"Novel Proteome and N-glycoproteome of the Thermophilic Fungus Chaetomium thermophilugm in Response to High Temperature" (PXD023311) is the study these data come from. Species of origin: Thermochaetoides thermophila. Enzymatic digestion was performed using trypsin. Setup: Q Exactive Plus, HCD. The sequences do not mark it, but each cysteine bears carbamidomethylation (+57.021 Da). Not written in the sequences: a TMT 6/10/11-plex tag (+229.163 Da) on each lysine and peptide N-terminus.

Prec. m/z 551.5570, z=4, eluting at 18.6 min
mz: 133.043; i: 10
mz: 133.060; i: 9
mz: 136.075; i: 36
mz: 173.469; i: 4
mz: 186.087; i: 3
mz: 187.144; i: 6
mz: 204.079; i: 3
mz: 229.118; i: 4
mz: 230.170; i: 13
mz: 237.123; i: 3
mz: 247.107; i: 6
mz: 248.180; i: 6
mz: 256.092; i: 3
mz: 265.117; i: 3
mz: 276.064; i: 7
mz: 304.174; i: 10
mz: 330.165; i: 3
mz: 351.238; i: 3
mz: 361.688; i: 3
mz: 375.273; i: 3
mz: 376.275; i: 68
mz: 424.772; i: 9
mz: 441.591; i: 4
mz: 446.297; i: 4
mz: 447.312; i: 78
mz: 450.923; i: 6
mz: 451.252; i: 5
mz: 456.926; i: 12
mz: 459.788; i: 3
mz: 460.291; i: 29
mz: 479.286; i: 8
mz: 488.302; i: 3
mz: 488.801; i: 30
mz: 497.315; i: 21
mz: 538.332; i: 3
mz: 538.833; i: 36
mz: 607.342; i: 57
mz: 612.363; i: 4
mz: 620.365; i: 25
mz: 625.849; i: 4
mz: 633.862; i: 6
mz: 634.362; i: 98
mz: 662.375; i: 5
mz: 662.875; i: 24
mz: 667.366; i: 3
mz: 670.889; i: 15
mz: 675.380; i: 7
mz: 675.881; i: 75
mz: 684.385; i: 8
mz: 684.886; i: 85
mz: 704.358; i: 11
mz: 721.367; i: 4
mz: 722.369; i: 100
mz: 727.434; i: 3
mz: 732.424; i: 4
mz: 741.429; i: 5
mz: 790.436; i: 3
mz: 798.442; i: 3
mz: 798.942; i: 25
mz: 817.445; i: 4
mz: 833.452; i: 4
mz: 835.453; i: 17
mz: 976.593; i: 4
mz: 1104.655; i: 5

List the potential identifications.
KNFAGQYTIDCAK
Confidence: 99%

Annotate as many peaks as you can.
  376.275 y1 +K
  447.312 y2 +A
  607.342 y3 +C
  304.174 y3++
  722.369 y4 +D
  361.688 y4++
  835.453 y5 +I
  351.238 b2++ +KN
  424.772 b3++ +F
  460.291 b4++ +A
  976.593 b5 +G
  488.801 b5++
  1104.655 b6 +Q
  634.362 b7++ +Y
  684.886 b8++ +T
  741.429 b9++ +I
  798.942 b10++ +D
  704.358 y4-H2O
  817.445 y5-H2O
  625.849 b7-NH3++
  675.881 b8-H2O++
  732.424 b9-H2O++
  186.087 GQ internal
  229.118 ID internal
  237.123 YT-CO internal
  247.107 YT-H2O internal
  265.117 YT internal
  276.064 DC internal
  330.165 TID internal
  133.043 Imm-C(cam)
  136.075 Imm-Y
  230.170 tag ion

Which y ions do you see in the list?
y1, y2, y3, y4 and y5.

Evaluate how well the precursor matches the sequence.
The calculated m/z comes out at 551.5592, for an error of -3.9 ppm.

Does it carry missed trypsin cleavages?
The peptide has 1, after K1.

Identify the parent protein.
Aspartic-type endopeptidase-like protein (CTHT_0016370, G0S288, Chaetomium thermophilum), residues 309 to 321.